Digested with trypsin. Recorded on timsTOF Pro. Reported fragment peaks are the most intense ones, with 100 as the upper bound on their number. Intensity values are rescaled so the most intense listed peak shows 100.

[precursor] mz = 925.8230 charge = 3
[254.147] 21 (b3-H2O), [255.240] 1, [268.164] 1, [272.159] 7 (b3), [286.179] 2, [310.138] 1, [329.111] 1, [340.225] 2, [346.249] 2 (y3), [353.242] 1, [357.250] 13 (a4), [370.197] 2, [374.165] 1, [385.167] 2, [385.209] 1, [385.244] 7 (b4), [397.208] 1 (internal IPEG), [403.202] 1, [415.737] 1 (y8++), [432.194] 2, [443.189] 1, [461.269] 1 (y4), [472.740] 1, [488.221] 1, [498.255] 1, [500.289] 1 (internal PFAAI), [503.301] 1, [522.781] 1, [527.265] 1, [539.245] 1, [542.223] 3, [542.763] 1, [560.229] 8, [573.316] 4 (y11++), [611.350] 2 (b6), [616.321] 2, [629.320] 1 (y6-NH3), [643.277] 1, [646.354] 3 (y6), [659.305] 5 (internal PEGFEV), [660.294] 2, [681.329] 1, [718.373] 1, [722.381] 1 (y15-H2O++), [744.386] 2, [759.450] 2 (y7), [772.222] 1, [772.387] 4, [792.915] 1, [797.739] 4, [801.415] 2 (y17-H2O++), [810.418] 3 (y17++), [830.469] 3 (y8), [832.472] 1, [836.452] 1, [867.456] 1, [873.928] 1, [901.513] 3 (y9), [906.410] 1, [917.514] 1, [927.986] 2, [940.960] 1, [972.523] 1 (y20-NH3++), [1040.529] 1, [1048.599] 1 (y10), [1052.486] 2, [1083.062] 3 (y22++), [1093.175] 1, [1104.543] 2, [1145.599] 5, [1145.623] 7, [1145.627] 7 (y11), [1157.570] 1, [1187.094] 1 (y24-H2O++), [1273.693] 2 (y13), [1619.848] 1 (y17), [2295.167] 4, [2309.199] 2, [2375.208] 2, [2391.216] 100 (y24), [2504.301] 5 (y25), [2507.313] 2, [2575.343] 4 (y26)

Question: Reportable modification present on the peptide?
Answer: No.

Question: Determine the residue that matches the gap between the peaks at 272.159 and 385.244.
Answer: The interval measures 113.085 and matches leucine or isoleucine (L/I), residue mass 113.084.

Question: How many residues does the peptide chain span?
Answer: Length: 28 residues.

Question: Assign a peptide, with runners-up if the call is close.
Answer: VTAIPEGFEVIGTSTGAPFAAIANDAKK (confidence 99%)

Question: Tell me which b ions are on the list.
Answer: b3, b4 and b6.